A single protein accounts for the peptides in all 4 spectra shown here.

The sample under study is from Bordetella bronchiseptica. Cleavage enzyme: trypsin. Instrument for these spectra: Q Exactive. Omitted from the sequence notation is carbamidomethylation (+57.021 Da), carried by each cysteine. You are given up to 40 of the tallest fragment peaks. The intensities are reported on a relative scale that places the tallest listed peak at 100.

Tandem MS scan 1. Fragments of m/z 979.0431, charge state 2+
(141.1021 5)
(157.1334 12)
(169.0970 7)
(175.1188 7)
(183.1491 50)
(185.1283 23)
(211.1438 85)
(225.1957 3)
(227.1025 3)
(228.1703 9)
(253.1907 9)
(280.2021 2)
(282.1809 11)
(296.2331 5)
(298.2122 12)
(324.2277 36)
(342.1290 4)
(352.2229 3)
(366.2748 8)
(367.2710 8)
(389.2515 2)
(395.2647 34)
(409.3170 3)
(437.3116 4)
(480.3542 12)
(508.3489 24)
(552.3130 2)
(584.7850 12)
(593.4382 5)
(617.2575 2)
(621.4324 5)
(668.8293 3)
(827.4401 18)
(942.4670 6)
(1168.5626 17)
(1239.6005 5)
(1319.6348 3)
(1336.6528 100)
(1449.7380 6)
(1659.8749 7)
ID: ALLPLLPAPEDFQYTIR
Confidence: very strong, 99%
Interpreted peaks:
(141.1021 5) PA-CO internal
(157.1334 12) a2+
(169.0970 7) PA internal
(175.1188 7) y1+
(183.1491 50) LP-CO internal
(185.1283 23) b2+
(211.1438 85) LP internal
(225.1957 3) ?
(227.1025 3) PE internal
(228.1703 9) ?
(253.1907 9) ?
(280.2021 2) b3-H2O+
(282.1809 11) LPA internal
(296.2331 5) ?
(298.2122 12) b3+
(324.2277 36) LLP internal
(342.1290 4) PED internal
(352.2229 3) ?
(366.2748 8) ?
(367.2710 8) a4+
(389.2515 2) y3+
(395.2647 34) b4+
(409.3170 3) ?
(437.3116 4) LLPL internal
(480.3542 12) a5+
(508.3489 24) b5+
(552.3130 2) y4+
(584.7850 12) y9++
(593.4382 5) a6+
(617.2575 2) PEDFQ internal
(621.4324 5) b6+
(668.8293 3) y11++
(827.4401 18) y6+
(942.4670 6) y7+
(1168.5626 17) y9+
(1239.6005 5) y10+
(1319.6348 3) y11-NH3+
(1336.6528 100) y11+
(1449.7380 6) y12+
(1659.8749 7) y14+

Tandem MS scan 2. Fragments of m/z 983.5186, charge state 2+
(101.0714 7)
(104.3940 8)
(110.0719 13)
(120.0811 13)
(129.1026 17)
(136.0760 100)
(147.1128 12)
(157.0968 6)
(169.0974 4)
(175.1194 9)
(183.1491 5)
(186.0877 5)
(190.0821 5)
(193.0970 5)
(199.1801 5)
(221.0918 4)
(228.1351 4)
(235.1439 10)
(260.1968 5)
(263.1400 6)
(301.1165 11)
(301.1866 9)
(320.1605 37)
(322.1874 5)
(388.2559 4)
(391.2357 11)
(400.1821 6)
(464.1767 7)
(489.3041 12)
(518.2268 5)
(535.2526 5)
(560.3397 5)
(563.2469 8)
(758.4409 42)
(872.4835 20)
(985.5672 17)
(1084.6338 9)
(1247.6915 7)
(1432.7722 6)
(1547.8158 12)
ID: VGYVDGQYVLNPTATQLK
Confidence: very strong, 99%
Interpreted peaks:
(101.0714 7) Imm-Q
(104.3940 8) ?
(110.0719 13) ?
(120.0811 13) ?
(129.1026 17) a2+
(136.0760 100) Imm-Y
(147.1128 12) y1+
(157.0968 6) b2+
(169.0974 4) ?
(175.1194 9) ?
(183.1491 5) ?
(186.0877 5) GQ internal
(190.0821 5) ?
(193.0970 5) GY-CO internal
(199.1801 5) ?
(221.0918 4) GY internal
(228.1351 4) LN internal
(235.1439 10) YV-CO internal
(260.1968 5) y2+
(263.1400 6) YV internal
(301.1165 11) DGQ internal
(301.1866 9) ?
(320.1605 37) b3+
(322.1874 5) ?
(388.2559 4) y3+
(391.2357 11) ?
(400.1821 6) VDGQ internal
(464.1767 7) DGQY internal
(489.3041 12) y4+
(518.2268 5) ?
(535.2526 5) ?
(560.3397 5) y5+
(563.2469 8) ?
(758.4409 42) y7+
(872.4835 20) y8+
(985.5672 17) y9+
(1084.6338 9) y10+
(1247.6915 7) y11+
(1432.7722 6) y13+
(1547.8158 12) y14+

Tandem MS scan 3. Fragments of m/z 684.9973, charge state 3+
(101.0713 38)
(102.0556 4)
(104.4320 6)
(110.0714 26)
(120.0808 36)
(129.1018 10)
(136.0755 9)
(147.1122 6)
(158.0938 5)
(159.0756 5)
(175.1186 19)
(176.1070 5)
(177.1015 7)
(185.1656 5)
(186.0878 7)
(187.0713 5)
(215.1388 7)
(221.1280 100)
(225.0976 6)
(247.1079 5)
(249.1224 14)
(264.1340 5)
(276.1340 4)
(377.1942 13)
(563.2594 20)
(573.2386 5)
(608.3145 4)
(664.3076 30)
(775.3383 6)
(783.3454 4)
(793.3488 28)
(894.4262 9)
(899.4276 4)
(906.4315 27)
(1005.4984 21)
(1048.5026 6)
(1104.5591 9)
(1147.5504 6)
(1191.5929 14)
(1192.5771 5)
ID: TFQYGQHSVVLETGEMAR
Confidence: very strong, 99%
Interpreted peaks:
(101.0713 38) Imm-Q
(102.0556 4) Imm-E
(104.4320 6) ?
(110.0714 26) Imm-H
(120.0808 36) Imm-F
(129.1018 10) ?
(136.0755 9) Imm-Y
(147.1122 6) ?
(158.0938 5) y1-NH3+
(159.0756 5) TG internal
(175.1186 19) y1+
(176.1070 5) ?
(177.1015 7) ?
(185.1656 5) ?
(186.0878 7) GQ internal
(187.0713 5) GE internal
(215.1388 7) ?
(221.1280 100) a2+
(225.0976 6) HS internal
(247.1079 5) ?
(249.1224 14) b2+
(264.1340 5) ?
(276.1340 4) FQ internal
(377.1942 13) y3+
(563.2594 20) y5+
(573.2386 5) ?
(608.3145 4) ?
(664.3076 30) y6+
(775.3383 6) y7-H2O+
(783.3454 4) ?
(793.3488 28) y7+
(894.4262 9) y16-NH3++
(899.4276 4) ?
(906.4315 27) y8+
(1005.4984 21) y9+
(1048.5026 6) ?
(1104.5591 9) y10+
(1147.5504 6) b10+
(1191.5929 14) y11+
(1192.5771 5) ?

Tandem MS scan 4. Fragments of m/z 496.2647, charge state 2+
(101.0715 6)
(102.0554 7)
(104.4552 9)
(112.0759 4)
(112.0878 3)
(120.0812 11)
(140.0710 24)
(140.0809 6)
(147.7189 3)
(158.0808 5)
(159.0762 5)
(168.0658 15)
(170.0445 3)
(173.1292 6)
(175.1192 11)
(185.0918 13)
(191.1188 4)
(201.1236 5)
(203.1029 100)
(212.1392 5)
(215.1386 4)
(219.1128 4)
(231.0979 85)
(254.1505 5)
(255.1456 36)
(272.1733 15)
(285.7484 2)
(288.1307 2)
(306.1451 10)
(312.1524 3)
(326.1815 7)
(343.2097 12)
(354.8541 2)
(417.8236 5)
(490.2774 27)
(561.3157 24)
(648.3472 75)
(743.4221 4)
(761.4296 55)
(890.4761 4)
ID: TELSAFAPR
Confidence: very strong, 99%
Interpreted peaks:
(101.0715 6) ?
(102.0554 7) Imm-E
(104.4552 9) ?
(112.0759 4) ?
(112.0878 3) Imm-R-NH3
(120.0812 11) Imm-F
(140.0710 24) ?
(140.0809 6) ?
(147.7189 3) ?
(158.0808 5) ?
(159.0762 5) SA internal
(168.0658 15) ?
(170.0445 3) ?
(173.1292 6) LS-CO internal
(175.1192 11) y1+
(185.0918 13) ?
(191.1188 4) AF-CO internal
(201.1236 5) LS internal
(203.1029 100) a2+
(212.1392 5) ?
(215.1386 4) ?
(219.1128 4) AF internal
(231.0979 85) b2+
(254.1505 5) ?
(255.1456 36) y2-NH3+
(272.1733 15) y2+
(285.7484 2) ?
(288.1307 2) ?
(306.1451 10) SAF internal
(312.1524 3) ?
(326.1815 7) y3-NH3+
(343.2097 12) y3+
(354.8541 2) ?
(417.8236 5) ?
(490.2774 27) y4+
(561.3157 24) y5+
(648.3472 75) y6+
(743.4221 4) y7-H2O+
(761.4296 55) y7+
(890.4761 4) y8+

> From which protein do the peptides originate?
Polyribonucleotide nucleotidyltransferase (pnp, Q7WCQ0).

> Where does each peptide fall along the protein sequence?
TFQYGQHSVVLETGEMAR (8-25), VGYVDGQYVLNPTATQLK (154-171), ALLPLLPAPEDFQYTIR (415-431), TELSAFAPR (551-559).

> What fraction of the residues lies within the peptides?
62 of the 719 residues, or 9%.